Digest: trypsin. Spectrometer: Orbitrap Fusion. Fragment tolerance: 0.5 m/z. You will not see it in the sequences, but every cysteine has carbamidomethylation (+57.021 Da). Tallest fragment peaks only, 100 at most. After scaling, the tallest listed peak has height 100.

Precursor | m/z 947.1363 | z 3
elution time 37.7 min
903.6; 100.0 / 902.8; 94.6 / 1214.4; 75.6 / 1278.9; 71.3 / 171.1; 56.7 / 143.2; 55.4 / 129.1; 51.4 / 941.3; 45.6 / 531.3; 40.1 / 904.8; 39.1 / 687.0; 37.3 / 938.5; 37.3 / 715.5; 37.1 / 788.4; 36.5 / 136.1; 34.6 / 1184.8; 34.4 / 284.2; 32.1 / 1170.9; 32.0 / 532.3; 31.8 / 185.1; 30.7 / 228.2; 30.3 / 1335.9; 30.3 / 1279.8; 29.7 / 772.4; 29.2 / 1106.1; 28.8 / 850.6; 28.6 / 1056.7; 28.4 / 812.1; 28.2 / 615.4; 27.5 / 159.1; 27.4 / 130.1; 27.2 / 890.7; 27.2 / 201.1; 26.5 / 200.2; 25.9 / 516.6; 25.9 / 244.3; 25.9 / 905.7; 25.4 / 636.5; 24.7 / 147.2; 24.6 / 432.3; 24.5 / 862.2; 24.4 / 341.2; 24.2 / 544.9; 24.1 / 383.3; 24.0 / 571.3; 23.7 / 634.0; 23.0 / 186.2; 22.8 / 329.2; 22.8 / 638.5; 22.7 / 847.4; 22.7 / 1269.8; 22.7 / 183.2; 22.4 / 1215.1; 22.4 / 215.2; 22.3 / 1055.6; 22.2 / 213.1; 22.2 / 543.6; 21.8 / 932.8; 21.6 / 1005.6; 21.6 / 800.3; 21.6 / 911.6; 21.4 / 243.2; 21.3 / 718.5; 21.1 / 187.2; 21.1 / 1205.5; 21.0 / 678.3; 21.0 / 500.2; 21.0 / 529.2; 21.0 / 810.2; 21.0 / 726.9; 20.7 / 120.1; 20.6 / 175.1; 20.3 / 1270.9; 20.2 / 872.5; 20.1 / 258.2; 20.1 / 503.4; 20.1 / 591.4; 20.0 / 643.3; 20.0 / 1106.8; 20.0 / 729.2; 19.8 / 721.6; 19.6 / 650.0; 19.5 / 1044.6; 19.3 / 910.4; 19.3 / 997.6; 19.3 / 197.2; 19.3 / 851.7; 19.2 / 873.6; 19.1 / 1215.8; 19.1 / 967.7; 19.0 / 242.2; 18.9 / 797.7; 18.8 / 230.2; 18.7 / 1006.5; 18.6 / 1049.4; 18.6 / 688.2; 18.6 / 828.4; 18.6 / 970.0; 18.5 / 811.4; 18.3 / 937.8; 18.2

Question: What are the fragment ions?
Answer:
m/z 129.1: y1-H2O
m/z 143.2: a2
m/z 147.2: y1
m/z 171.1: b2
m/z 228.2: y2-H2O
m/z 284.2: b3
m/z 383.3: y3
m/z 500.2: b5
m/z 571.3: y5
m/z 715.5: b13 2+
m/z 828.4: y7
m/z 970.0: y16 2+
m/z 1005.6: y17 2+
m/z 1055.6: y9
m/z 1106.1: y19 2+
m/z 1170.9: y20 2+
m/z 1184.8: y10
m/z 1214.4: y21 2+
m/z 1278.9: y22 2+

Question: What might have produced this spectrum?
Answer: AVIESENSAERDQLLENLQEGMHVK 99%